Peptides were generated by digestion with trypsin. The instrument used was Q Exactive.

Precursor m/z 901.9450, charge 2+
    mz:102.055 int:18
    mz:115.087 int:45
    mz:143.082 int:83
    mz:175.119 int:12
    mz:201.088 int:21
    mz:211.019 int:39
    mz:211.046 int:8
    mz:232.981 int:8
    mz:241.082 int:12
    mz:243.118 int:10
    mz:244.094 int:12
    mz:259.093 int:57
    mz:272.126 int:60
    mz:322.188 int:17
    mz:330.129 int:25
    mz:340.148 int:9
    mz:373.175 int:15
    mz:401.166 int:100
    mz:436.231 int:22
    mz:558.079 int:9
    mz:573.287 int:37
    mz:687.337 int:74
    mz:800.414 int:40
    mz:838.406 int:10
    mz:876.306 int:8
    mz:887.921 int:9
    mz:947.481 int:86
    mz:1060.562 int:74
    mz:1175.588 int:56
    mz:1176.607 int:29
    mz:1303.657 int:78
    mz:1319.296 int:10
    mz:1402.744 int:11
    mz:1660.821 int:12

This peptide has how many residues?
The peptide has 15 residues.

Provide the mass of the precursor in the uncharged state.
Mass (neutral) 1801.875 Da, computed as (m/z − 1.00728) × 2.

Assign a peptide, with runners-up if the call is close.
1. AAEEVQDLFINHNFR (0.99)

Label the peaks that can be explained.
102.055 E immonium, 115.087 a2, 143.082 b2, 175.119 y1, 201.088 internal AE, 241.082 internal EE-H2O, 244.094 internal QD, 259.093 internal EE, 272.126 b3, 322.188 y2, 330.129 internal AEE, 373.175 a4, 401.166 b4, 436.231 y3, 573.287 y4, 687.337 y5, 800.414 y6, 838.406 b8-H2O, 947.481 y7, 1060.562 y8, 1175.588 y9, 1303.657 y10, 1402.744 y11, 1660.821 y13

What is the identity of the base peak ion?
The identity of the m/z 401.166 peak is b4: the first 4 residues (AAEE), charge 1+.

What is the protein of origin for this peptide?
Glycerol-3-phosphate dehydrogenase [NAD(P)+] (gpsA, P46919), residues 161 to 175.

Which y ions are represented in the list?
y1, y2, y3, y4, y5, y6, y7, y8, y9, y10, y11 and y13.

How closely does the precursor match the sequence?
Theory gives m/z 901.9446; the error is then +0.4 ppm.